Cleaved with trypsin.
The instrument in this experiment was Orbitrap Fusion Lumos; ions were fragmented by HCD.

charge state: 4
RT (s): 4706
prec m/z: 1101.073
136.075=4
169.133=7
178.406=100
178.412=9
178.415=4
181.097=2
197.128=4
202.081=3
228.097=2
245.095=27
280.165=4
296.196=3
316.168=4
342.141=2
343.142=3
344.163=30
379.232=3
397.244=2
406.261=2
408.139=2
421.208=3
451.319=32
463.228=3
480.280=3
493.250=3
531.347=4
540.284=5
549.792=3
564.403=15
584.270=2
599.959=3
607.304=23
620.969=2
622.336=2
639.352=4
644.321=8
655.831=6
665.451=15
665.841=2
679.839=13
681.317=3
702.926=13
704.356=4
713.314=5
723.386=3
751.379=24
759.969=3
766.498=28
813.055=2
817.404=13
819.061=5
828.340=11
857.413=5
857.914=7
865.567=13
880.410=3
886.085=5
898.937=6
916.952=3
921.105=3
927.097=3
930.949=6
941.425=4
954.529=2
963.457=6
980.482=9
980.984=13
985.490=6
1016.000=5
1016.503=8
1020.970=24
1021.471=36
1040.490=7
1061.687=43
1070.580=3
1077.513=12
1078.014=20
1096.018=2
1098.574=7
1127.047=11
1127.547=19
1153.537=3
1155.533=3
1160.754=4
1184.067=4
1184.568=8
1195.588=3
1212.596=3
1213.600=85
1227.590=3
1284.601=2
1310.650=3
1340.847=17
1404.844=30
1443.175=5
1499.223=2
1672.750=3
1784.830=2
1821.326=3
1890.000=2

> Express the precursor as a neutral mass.
It comes to 4400.263 Da, via (m/z − 1.00728) × 4.

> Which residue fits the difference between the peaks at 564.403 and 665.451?
Gap: 101.048 | Match: threonine (T) | Residue mass: 101.048

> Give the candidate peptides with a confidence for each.
(tmtpro)-SETEPHLDPPPEYEDIVNSNSASAIPM(ox)VPVVTTIK(tmtpro) [99%]

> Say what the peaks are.
  136.075 Y immonium
  169.133 VP-CO internal
  197.128 VP internal
  202.081 NS internal
  245.095 PM(ox) internal
  296.196 VPV internal
  344.163 PM(ox)V internal
  397.244 PVVT internal
  408.139 YED internal
  421.208 PPPE internal
  451.319 y1
  463.228 PHLD internal
  493.250 b6^2
  531.347 y7^2
  540.284 PM(ox)VPV internal
  549.792 b7^2
  564.403 y2
  584.270 PPPEY internal
  607.304 b8^2
  622.336 b3
  639.352 PM(ox)VPVV internal
  655.831 b9^2
  665.451 y3
  702.926 y10^2
  704.356 b10^2
  713.314 PPPEYE internal
  723.386 a4
  751.379 b4
  766.498 y4
  817.404 b12^2
  865.567 y5
  898.937 b13^2
  963.457 b14^2
  985.490 b6
  1020.970 b15^2
  1021.471 b15^2 isotope
  1061.687 y7
  1070.580 a7
  1077.513 b16^2
  1078.014 b16^2 isotope
  1098.574 b7
  1127.047 b17^2
  1127.547 b17^2 isotope
  1160.754 y8
  1184.067 b18^2
  1184.568 b18^2 isotope
  1195.588 b8-H2O
  1213.600 b8
  1227.590 b19^2
  1284.601 b20^2
  1310.650 b9
  1340.847 y10-CH4SO
  1404.844 y10
  1499.223 b25^2

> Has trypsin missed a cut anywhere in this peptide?
No, none.

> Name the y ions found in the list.
y1, y2, y3, y4, y5, y7, y8 and y10.

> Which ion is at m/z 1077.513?
The ion at m/z 1077.513 is b16^2, corresponding to the first 16 residues (SETEPHLDPPPEYEDI), charge 2+.

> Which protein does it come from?
Transmembrane gamma-carboxyglutamic acid protein 1 (PRRG1, O14668), residues 184 to 218.